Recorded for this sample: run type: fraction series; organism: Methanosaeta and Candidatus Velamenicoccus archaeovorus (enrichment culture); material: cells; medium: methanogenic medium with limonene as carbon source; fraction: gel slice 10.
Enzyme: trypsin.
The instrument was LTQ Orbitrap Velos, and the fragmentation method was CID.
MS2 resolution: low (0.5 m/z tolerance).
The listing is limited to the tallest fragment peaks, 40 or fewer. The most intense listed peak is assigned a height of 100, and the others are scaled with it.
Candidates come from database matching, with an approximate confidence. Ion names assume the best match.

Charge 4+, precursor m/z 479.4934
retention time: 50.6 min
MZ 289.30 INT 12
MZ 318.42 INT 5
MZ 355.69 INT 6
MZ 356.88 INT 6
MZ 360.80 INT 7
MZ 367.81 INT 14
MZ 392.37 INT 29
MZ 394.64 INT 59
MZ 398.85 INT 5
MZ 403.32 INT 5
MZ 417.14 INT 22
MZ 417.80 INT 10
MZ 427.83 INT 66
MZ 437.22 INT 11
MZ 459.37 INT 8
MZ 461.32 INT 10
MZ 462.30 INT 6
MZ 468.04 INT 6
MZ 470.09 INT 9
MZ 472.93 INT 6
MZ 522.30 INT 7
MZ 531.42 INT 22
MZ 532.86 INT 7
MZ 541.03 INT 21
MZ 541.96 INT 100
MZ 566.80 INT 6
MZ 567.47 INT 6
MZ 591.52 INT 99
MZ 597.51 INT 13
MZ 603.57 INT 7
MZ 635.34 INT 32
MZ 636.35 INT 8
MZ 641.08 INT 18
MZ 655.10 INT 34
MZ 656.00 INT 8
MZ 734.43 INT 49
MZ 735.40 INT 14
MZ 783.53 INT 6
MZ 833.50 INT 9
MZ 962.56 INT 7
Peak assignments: 597.51 y5; 356.88 y6^2+; 783.53 y7; 392.37 y7^2+; 541.96 y10^2+; 591.52 y11^2+; 394.64 y11^3+; 641.08 y12^2+; 522.30 b4; 635.34 b5; 734.43 b6; 367.81 b6^2+; 833.50 b7; 417.14 b7^2+; 962.56 b8; 531.42 b9^2+; 566.80 b10^2+; 532.86 y10-H2O^2+; 472.93 b8-H2O^2+; 427.83 y8^2+ or y12^3+; 636.35 b5 iso1; 735.40 b6 iso1
Putative peptide: KDDYLVVEVAADADHVR (99%)
Elemental formula: C83H131N23O29 | Matched intensity: 77% | Backbone bonds with an ion: 9 of 16 | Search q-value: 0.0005 | Residues whose order the peaks leave open: K1-Y4, A13-R17